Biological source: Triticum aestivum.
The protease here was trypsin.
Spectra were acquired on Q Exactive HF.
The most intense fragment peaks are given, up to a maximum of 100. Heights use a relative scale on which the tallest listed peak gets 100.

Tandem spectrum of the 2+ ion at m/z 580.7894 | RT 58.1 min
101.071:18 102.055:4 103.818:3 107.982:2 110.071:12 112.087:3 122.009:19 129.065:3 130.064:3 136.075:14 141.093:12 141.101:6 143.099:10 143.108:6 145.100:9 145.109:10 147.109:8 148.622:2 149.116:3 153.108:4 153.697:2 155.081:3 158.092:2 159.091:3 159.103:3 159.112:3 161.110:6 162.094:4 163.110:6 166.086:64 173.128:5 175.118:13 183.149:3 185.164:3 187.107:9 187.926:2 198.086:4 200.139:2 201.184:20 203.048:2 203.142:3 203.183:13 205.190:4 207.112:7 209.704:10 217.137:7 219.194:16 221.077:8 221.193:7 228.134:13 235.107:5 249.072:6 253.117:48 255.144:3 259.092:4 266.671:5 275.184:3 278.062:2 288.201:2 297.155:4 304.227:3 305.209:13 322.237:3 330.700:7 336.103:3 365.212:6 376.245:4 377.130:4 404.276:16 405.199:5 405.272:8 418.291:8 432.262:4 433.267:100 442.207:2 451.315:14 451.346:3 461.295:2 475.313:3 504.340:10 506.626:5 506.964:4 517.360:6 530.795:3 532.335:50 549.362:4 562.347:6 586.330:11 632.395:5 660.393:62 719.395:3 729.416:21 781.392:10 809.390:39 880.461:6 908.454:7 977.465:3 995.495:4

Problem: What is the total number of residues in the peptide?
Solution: It contains 7 residues.

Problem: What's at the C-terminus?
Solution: Phenylalanine, F.

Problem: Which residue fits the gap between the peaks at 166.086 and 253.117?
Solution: Spacing 87.031 -> serine (S), residue mass 87.032.

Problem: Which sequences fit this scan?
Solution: (itraq8)-QVQC(mmts)VSF [high, 98%]

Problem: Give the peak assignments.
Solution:
433.267: b1
166.086: y1
660.393: b3
532.335: b2
253.117: y2
809.390: b4
101.071: Q immonium
305.209: tag ion
228.134: internal VQ
504.340: a2
781.392: a4
187.107: internal VS
221.077: internal C(mmts)V-CO
405.272: a1
908.454: b5
880.461: a5
249.072: internal C(mmts)V
632.395: a3
235.107: y2-H2O
377.130: internal VQC(mmts)
995.495: b6
336.103: internal C(mmts)VS
977.465: b6-H2O
159.112: internal VS-CO
200.139: internal VQ-CO
278.062: internal QC(mmts)

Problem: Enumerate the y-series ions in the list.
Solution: y1 and y2.

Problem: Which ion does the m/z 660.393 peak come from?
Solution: The ion b3 gives the peak at m/z 660.393; it corresponds to the first 3 residues (QVQ), charge 1+.

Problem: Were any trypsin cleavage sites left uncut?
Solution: No site was missed.